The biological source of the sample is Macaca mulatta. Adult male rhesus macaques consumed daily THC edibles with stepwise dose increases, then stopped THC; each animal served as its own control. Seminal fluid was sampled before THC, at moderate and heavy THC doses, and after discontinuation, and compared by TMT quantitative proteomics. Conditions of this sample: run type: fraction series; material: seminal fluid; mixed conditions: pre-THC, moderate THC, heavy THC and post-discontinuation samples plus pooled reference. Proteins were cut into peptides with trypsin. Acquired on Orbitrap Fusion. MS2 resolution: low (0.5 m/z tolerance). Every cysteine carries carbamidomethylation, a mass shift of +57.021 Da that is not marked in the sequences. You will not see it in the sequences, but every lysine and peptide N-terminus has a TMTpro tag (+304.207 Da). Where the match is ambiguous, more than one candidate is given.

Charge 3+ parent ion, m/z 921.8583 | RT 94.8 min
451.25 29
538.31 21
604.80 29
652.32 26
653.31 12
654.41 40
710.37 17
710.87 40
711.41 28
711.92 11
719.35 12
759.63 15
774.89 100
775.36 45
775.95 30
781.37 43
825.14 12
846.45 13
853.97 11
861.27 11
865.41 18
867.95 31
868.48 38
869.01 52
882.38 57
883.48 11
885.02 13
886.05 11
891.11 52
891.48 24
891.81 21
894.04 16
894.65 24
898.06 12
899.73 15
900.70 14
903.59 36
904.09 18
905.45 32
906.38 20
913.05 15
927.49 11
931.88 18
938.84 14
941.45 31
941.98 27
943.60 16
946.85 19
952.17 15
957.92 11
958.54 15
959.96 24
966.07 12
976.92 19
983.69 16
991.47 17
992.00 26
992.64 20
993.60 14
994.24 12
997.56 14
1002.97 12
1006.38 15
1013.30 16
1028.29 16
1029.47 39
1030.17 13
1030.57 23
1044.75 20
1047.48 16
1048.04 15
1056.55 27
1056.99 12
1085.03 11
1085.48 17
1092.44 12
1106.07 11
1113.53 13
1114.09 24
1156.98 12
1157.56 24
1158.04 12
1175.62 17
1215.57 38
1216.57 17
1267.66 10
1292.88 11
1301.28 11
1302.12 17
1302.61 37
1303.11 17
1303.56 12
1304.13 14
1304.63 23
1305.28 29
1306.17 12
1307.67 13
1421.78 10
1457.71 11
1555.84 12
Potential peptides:
* ENKEVVLQWFTENSK [99%]
Calculated monoisotopic mass: 2762.5425 Da
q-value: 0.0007
Precursor neutral mass: 2762.553 Da
Residues the ladder does not order: E1-V5
Annotated peaks: 451.25 y1, 538.31 y2, 604.80 b5^2, 652.32 y3, 653.31 y3+i, 654.41 b6^2, 710.87 b7^2, 774.89 b8^2, 781.37 y4, 865.41 y5-NH3, 868.48 b9^2, 882.38 y5, 883.48 y5+i, 941.45 b10^2, 992.00 b11^2, 1029.47 y6, 1056.55 b12^2, 1114.09 b13^2, 1215.57 y7, 1216.57 y7+i, 1307.67 b6, 1555.84 y10